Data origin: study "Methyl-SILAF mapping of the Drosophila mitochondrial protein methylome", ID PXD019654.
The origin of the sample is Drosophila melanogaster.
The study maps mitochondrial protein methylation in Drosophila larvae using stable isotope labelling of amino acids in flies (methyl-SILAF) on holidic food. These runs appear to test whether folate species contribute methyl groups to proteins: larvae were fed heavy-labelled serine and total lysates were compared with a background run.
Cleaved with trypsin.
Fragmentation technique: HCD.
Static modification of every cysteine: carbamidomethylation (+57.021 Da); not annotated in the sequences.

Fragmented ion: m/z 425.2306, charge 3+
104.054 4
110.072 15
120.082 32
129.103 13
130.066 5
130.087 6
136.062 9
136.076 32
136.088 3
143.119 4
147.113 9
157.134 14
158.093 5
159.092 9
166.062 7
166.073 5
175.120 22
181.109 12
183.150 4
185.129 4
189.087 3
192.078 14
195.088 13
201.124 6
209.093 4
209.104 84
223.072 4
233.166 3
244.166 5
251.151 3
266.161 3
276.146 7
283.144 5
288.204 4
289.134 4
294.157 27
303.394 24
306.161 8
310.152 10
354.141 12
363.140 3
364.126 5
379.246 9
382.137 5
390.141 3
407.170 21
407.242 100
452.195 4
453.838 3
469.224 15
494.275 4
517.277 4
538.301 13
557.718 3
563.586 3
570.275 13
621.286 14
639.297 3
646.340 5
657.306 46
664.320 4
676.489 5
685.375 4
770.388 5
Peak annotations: 104.054 is imm M; 110.072 is imm H; 136.076 is imm Y; 158.093 is y1-17; 175.120 is y1; 189.087 is int(ST); 195.088 is b2; 201.124 is int(LS); 266.161 is a3; 276.146 is b3-18; 289.134 is y2-17; 294.157 is b3; 306.161 is y2; 379.246 is a4; 407.242 is b4; 452.195 is y3-17; 469.224 is y3; 570.275 is y4; 639.297 is y5-18; 657.306 is y5; 770.388 is y6
Candidate: HGVIPLSTYMR
How sure: high
Modified residues: none | Chemical formula: C57H92N16O15S | Precursor error: +4.0 ppm | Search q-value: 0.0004 | Protein match: Large ribosomal subunit protein eL21 (RpL21, Q9V9M7) | Organism: Drosophila melanogaster